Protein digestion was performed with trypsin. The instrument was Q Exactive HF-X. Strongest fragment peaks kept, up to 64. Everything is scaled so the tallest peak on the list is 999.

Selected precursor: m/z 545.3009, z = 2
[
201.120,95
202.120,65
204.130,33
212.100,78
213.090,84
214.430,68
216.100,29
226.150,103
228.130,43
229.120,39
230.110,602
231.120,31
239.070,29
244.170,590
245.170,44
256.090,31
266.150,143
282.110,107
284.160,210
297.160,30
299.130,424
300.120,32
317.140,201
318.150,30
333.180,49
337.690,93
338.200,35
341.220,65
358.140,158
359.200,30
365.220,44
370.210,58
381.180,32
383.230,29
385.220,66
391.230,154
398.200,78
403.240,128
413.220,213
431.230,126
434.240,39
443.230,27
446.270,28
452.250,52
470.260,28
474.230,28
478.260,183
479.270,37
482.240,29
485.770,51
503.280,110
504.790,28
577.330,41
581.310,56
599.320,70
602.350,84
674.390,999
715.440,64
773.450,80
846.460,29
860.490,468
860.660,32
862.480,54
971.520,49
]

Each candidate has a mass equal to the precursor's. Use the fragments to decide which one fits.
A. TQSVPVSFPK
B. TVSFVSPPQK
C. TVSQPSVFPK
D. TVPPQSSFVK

The peptide is TQSVPVSFPK (A).

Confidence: 0.99
Fragment ions: {"a2": 202.120, "b2-H2O": 212.100, "b2-NH3": 213.090, "b2": 230.110, "y2": 244.170, "internal SVP-H2O": 266.150, "internal SVP": 284.160, "b3-H2O": 299.130, "b3-NH3": 300.120, "b3": 317.140, "y6++": 337.690, "y3": 391.230, "b4-H2O": 398.200, "y4": 478.260, "y9-H2O++": 485.770, "y5": 577.330, "y6": 674.390, "y7": 773.450, "y8": 860.490, "y9-NH3": 971.520}